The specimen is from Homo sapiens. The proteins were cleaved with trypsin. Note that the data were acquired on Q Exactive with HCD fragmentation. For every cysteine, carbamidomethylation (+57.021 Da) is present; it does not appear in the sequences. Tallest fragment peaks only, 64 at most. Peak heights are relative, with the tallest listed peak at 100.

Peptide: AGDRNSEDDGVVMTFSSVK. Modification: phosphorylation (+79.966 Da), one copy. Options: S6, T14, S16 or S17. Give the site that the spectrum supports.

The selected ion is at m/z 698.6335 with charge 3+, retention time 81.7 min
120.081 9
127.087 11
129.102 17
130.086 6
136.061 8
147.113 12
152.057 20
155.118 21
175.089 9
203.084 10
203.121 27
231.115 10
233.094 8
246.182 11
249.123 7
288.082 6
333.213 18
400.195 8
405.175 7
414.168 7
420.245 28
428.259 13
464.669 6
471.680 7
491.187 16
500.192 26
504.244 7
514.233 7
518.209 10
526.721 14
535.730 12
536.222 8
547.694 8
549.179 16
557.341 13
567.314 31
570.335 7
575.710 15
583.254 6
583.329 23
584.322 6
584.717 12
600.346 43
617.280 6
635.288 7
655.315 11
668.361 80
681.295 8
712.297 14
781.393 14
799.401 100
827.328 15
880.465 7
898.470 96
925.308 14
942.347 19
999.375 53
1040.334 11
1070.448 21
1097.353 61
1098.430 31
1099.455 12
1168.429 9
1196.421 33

The modification must be on S6, not on T14, to fit y(6) at 668.361, y(7) at 799.401 and y(8) at 898.470. S6 accounts for y(6) at 668.361, y(7) at 799.401 and y(8) at 898.470, which S16 cannot do. S6 accounts for y(6) at 668.361, y(7) at 799.401 and y(8) at 898.470, which S17 cannot do. Site: S6. Peptide: AGDRNS(ph)EDDGVVMTFSSVK.

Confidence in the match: 0.99
Interpreted peaks: 120.081: immonium F; 129.102: y(1)-H2O; 130.086: y(1)-NH3; 147.113: y(1); 203.121: int(VM-CO); 231.115: int(VM); 233.094: int(MT); 246.182: y(2); 249.123: int(TF); 288.082: int(DDG); 333.213: y(3); 400.195: b(4); 414.168: b(8)-H3PO4++; 420.245: y(4); 471.680: b(9)-H3PO4++; 500.192: b(10)-H3PO4++; 514.233: b(5); 549.179: b(10)++; 567.314: y(5); 583.254: b(6)-H3PO4; 668.361: y(6); 712.297: b(7)-H3PO4; 781.393: y(7)-H2O; 799.401: y(7); 827.328: b(8)-H3PO4; 880.465: y(8)-H2O; 898.470: y(8); 925.308: b(8); 942.347: b(9)-H3PO4; 999.375: b(10)-H3PO4; 1040.334: b(9); 1097.353: b(10); 1168.429: a(11); 1196.421: b(11)